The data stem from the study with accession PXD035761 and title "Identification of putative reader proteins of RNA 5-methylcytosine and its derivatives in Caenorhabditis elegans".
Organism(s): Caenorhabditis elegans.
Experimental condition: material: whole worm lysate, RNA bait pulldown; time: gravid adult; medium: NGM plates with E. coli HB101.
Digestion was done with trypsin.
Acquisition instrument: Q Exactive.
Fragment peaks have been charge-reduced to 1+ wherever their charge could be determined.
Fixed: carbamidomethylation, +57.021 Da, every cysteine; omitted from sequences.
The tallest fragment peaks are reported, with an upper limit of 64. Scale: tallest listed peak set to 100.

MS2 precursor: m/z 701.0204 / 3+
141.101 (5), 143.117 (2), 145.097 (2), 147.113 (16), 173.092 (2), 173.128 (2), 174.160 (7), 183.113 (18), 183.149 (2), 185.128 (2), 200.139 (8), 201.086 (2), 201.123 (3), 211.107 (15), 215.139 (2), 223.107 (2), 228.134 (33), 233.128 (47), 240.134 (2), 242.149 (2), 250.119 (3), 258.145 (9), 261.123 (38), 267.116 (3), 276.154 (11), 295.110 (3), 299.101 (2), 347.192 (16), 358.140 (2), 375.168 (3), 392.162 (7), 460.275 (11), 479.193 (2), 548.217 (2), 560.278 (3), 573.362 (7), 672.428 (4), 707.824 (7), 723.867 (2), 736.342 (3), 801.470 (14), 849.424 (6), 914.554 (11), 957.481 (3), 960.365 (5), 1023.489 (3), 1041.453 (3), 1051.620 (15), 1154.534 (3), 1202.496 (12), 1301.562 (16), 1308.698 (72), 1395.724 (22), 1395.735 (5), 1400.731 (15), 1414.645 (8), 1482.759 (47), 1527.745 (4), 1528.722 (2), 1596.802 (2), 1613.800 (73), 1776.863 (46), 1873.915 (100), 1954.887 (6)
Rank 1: INPYMSSPCHIEVILAEK (prob. 99%)
Modifications: only the fixed ones
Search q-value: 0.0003
From protein: Large ribosomal subunit protein uL22 (rpl-17, Q9BL19)
Position in protein: 138-155
Organism: Caenorhabditis elegans
Observed mass: 2100.039 Da
Order taken from the database: I1-N2, P8-C9
Explained peaks: 147.113 [y1]; 173.092 [AE-CO internal]; 185.128 [LA internal]; 200.139 [a2]; 201.086 [AE internal]; 211.107 [b2-NH3]; 228.134 [b2]; 233.128 [PY-CO internal]; 258.145 [y2-H2O]; 261.123 [PY internal]; 267.116 [YM-CO internal]; 276.154 [y2]; 295.110 [YM internal]; 347.192 [y3]; 375.168 [NPY internal]; 392.162 [PYM internal]; 460.275 [y4]; 479.193 [PYMS internal]; 573.362 [y5]; 672.428 [y6]; 736.342 [PCHIEV internal]; 801.470 [y7]; 914.554 [y8]; 1051.620 [y9]; 1308.698 [y11]; 1395.735 [y12]; 1482.759 [y13]; 1613.800 [y14]; 1776.863 [y15]; 1873.915 [y16]